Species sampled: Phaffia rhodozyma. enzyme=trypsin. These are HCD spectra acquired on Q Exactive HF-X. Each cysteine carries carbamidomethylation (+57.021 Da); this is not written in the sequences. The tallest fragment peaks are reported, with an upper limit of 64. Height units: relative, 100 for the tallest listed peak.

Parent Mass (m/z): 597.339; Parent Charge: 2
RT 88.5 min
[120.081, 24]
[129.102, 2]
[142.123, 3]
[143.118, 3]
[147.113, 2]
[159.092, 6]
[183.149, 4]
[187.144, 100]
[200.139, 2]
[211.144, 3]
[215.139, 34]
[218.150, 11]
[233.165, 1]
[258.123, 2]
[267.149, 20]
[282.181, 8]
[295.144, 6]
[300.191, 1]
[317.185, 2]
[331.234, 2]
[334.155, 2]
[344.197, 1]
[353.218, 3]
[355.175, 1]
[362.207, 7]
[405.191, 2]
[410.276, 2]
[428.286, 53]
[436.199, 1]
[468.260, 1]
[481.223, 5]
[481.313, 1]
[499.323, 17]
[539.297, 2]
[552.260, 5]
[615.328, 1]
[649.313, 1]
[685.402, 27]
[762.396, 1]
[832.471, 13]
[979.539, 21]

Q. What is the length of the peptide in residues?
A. 10 residues.

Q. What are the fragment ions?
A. 147.113 -> y1, 218.150 -> y2, 331.234 -> y3, 428.286 -> y4, 499.323 -> y5, 685.402 -> y6, 832.471 -> y7, 979.539 -> y8, 215.139 -> b2, 362.207 -> b3, 129.102 -> y1-H2O, 200.139 -> y2-H2O, 410.276 -> y4-H2O, 344.197 -> b3-H2O, 187.144 -> a2, 183.149 -> int. PI-CO, 211.144 -> int. PI, 258.123 -> int. WA, 267.149 -> int. FF-CO, 282.181 -> int. API, 295.144 -> int. FF, 334.155 -> int. FW, 353.218 -> int. APIA, 355.175 -> int. WAP, 405.191 -> int. FWA, 468.260 -> int. WAPI, 481.223 -> int. FFW, 552.260 -> int. FFWA, 120.081 -> Imm-F, 159.092 -> Imm-W

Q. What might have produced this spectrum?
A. TIFFWAPIAK (prob. 99%)

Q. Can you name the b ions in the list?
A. b2 and b3.